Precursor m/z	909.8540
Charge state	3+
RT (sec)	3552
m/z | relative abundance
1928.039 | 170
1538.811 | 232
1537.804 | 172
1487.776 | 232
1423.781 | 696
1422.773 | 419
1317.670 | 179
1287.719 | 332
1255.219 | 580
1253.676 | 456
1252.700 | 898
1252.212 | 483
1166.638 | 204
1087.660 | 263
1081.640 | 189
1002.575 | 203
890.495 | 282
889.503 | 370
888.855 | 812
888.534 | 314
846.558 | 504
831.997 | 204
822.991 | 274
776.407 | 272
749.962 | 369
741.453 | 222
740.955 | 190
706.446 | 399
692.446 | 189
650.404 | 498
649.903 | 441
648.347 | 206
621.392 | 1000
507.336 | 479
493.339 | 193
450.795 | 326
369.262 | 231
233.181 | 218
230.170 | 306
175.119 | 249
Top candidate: (+304.21)-K(+304.21)YLLDGISYLLQM(+15.99)LNYR (99%)
Mods: a TMTpro tag on the N-terminus, a TMTpro tag on K1 and oxidation on M13 | Formula: C114[13C]14H205N25[15N]4O33S | Theoretical neutral mass: 2726.5326 Da | Precursor mass error: +2.8 ppm | Share of listed intensity explained: 46% | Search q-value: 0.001 | Residues the ladder does not order: L4-D5, Y9-Y16
Annotated peaks:
- 175.12: y1
- 369.26: b1++
- 450.80: b2++
- 507.34: b3++
- 621.39: b5++
- 649.90: b6++
- 706.45: b7++
- 749.96: b8++
- 648.35: y5-CH4SO
- 776.41: y6-CH4SO
- 1002.58: y8-CH4SO
- 1422.77: y12-CH4SO
- 1537.80: y13-CH4SO
- 740.96: b8-H2O++
- 741.45: b8-NH3++
- 650.40: b6++ isotope
- 1423.78: y12-CH4SO isotope
- 1538.81: y13-CH4SO isotope

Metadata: Source organism: Homo sapiens. Conditions of this sample: material: cells; health: childhood B cell precursor acute lymphoblastic leukemia; extract: soluble protein after heat treatment; fraction: 56. Enzymatic digestion was performed using trypsin. Fragment spectra were generated by HCD and measured on Q Exactive HF.